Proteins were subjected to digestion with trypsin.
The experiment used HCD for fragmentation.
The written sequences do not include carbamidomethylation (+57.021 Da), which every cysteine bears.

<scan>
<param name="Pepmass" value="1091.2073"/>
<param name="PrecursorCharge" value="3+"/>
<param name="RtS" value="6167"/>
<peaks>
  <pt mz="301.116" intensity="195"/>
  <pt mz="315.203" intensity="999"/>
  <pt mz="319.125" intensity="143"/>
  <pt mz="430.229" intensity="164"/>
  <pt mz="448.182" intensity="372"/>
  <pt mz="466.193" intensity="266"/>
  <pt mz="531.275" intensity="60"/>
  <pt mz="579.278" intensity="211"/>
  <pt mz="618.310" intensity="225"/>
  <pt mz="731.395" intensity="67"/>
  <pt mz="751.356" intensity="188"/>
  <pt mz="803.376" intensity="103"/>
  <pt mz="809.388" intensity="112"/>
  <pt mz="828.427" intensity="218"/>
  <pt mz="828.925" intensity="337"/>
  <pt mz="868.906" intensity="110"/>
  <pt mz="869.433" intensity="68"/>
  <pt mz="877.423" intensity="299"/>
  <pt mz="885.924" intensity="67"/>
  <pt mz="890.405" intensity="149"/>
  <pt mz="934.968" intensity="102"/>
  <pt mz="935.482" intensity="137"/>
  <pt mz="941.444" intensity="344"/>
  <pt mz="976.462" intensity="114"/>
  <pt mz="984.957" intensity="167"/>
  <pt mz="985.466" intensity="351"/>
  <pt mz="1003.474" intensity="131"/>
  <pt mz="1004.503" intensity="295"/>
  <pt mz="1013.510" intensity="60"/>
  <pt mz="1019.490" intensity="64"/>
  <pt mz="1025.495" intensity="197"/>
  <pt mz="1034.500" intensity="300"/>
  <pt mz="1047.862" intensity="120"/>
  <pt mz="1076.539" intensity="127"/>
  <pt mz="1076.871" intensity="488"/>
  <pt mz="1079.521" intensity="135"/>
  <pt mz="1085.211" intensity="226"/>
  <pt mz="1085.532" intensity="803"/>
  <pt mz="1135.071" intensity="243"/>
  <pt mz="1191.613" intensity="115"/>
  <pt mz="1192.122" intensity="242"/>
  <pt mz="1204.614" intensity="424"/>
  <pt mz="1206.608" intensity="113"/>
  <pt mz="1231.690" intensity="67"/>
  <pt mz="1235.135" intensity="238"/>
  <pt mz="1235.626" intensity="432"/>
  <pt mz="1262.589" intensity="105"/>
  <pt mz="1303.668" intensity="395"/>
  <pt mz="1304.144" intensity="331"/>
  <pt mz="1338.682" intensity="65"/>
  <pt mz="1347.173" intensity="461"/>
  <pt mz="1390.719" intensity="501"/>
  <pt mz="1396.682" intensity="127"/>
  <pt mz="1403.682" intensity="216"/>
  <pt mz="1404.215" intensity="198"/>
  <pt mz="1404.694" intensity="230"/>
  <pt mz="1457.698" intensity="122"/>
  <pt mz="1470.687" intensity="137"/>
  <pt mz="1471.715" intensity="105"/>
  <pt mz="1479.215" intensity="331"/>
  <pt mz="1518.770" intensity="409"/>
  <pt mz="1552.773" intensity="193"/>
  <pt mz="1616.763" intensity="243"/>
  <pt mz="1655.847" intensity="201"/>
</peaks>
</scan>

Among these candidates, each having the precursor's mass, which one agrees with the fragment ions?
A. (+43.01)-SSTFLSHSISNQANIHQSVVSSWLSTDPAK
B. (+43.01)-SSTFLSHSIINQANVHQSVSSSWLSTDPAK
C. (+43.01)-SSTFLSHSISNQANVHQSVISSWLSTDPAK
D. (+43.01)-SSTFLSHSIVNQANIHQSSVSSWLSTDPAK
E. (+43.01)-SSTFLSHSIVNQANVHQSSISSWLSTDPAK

It's C: (+43.01)-SSTFLSHSISNQANVHQSVISSWLSTDPAK.

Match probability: 0.99
Ions assigned:
y3: 315.20
precursor-NH3³⁺: 1085.53
y13: 1390.72
y25²⁺: 1347.17
y23²⁺ iso1: 1235.63
y11: 1204.61
y14: 1518.77
y12: 1303.67
b4-H2O: 448.18
b9-H2O: 985.47
b17²⁺: 941.44
y15²⁺ iso1: 828.93
b27²⁺: 1479.22
b19²⁺: 1034.50
b16²⁺: 877.42
y9: 1004.50
b4: 466.19
b15: 1616.76
y21²⁺: 1135.07
y22²⁺ iso1: 1192.12
y23²⁺: 1235.14
b13 iso1: 1404.69
precursor-H2O³⁺: 1085.21
y6: 618.31
y15²⁺: 828.43
b13: 1403.68
b5: 579.28
y15: 1655.85
b19-H2O²⁺: 1025.50
b3-H2O: 301.12
b18²⁺: 984.96
y4: 430.23
b8: 890.41
b3: 319.13
b27-NH3²⁺: 1470.69
b9: 1003.47
y29³⁺: 1047.86
y22²⁺: 1191.61
b18-NH3²⁺: 976.46
b16-NH3²⁺: 868.91
b23-NH3²⁺: 1262.59
b7: 803.38
y17²⁺: 934.97
y16-NH3²⁺: 869.43
y7: 731.40
y5: 531.28